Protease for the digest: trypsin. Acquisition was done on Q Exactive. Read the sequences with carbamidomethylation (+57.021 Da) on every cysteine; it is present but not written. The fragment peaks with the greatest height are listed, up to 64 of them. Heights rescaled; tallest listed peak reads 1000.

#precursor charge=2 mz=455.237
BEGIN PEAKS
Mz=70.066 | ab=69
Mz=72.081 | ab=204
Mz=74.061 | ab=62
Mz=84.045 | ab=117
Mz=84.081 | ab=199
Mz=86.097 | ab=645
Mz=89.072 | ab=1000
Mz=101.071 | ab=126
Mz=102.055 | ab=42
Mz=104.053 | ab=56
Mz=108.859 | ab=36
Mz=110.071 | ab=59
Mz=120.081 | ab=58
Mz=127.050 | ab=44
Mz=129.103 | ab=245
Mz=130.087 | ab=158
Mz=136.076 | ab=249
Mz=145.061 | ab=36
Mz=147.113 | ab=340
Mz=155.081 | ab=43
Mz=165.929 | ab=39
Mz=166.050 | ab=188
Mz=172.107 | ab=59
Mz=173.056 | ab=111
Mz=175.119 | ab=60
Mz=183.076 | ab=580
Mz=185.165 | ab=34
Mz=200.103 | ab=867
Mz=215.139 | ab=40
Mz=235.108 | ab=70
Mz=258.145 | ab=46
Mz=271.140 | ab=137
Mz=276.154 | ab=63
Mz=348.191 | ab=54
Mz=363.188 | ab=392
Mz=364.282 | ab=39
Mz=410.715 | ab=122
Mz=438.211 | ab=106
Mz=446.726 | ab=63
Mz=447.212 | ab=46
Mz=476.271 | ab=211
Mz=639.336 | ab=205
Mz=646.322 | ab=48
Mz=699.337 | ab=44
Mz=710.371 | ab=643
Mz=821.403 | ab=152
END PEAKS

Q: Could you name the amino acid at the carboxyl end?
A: Lysine, i.e. K.

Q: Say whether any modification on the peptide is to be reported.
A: No modifications to list.

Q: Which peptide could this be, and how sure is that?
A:
1) AQAYISEK, probability 0.99

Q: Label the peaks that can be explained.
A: 84.045 -> imm(E-H2O), 84.081 -> imm(K-NH3), 86.097 -> imm(L/I), 101.071 -> imm(Q), 102.055 -> imm(E), 129.103 -> y1-H2O, 130.087 -> y1-NH3, 136.076 -> imm(Y), 147.113 -> y1, 172.107 -> a2, 183.076 -> b2-NH3, 200.103 -> b2, 235.108 -> internal AY, 258.145 -> y2-H2O, 271.140 -> b3, 276.154 -> y2, 348.191 -> internal AYI, 363.188 -> y3, 410.715 -> y7-H2O^2, 446.726 -> p-NH3^2, 476.271 -> y4, 639.336 -> y5, 710.371 -> y6, 821.403 -> y7-NH3

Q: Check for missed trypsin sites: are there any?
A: There are none.